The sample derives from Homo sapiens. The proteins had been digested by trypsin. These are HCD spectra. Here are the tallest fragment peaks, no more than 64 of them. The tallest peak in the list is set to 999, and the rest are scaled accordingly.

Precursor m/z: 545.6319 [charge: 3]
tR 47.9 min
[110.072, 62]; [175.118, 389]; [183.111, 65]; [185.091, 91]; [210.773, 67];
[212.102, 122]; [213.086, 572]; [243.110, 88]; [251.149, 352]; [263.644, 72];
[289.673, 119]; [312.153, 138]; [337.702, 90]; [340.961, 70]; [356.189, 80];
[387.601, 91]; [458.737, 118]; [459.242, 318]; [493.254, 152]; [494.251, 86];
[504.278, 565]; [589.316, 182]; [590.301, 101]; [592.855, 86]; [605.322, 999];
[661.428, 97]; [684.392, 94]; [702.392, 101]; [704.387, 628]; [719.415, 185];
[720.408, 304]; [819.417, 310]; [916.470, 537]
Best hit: LHNQLLPN[Deamidated]VTTVER
P(correct): 0.99
Alternative assignments: n/a
Modified residues: deamidation on N8; Calculated monoisotopic mass: 1633.8788 Da; Error: -3.0 ppm; Share of listed intensity explained: 73%; Measured neutral mass: 1633.874 Da
Fragment matches:
[110.072, 62] H immonium; [175.118, 389] y1; [183.111, 65] unassigned; [185.091, 91] internal PN[Deamidated]-CO; [210.773, 67] unassigned;
[212.102, 122] unassigned; [213.086, 572] internal PN[Deamidated]; [243.110, 88] internal NQ; [251.149, 352] b2; [263.644, 72] unassigned;
[289.673, 119] unassigned; [312.153, 138] internal PN[Deamidated]V; [337.702, 90] unassigned; [340.961, 70] unassigned; [356.189, 80] internal NQL;
[387.601, 91] unassigned; [458.737, 118] y8++; [459.242, 318] unassigned; [493.254, 152] b4; [494.251, 86] unassigned;
[504.278, 565] y4; [589.316, 182] unassigned; [590.301, 101] unassigned; [592.855, 86] unassigned; [605.322, 999] y5;
[661.428, 97] unassigned; [684.392, 94] unassigned; [702.392, 101] b6-NH3; [704.387, 628] y6; [719.415, 185] b6;
[720.408, 304] unassigned; [819.417, 310] y7; [916.470, 537] y8